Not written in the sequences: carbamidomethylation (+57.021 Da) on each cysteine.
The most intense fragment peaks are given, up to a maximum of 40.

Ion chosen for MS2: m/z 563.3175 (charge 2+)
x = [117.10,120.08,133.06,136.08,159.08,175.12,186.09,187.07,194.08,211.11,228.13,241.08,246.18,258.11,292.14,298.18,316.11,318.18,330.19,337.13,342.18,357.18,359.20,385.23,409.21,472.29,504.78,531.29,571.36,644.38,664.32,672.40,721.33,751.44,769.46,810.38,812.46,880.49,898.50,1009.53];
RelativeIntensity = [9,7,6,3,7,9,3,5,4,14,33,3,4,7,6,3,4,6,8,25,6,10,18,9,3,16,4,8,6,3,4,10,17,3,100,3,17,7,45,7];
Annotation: 175.12 is y1; 211.11 is b2-NH3; 228.13 is b2; 258.11 is int QE; 298.18 is int PTV; 342.18 is y3-NH3; 357.18 is b3; 359.20 is y3; 385.23 is y7^2; 472.29 is y4; 504.78 is y9-H2O^2; 571.36 is y5; 672.40 is y6; 751.44 is y7-H2O; 769.46 is y7; 880.49 is y8-H2O; 898.50 is y8; 1009.53 is y9-NH3
Best hit: VQEPTVLPSR (99%)
Modified residues: none
Formula: C49H84N14O16
Calculated monoisotopic mass: 1124.6190 Da
Bond coverage: 7 of 9
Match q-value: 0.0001
Protein match: DNA gyrase subunit A (gyrA, P9WG47)
Taxon: Mycobacterium tuberculosis
Residues the ladder does not order: V1-Q2, P8-S9

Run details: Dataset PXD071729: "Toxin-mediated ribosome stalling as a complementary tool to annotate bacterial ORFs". The sample was sourced from Mycobacterium tuberculosis H37Rv. Digestion: trypsin. The measurements were made on Orbitrap Eclipse.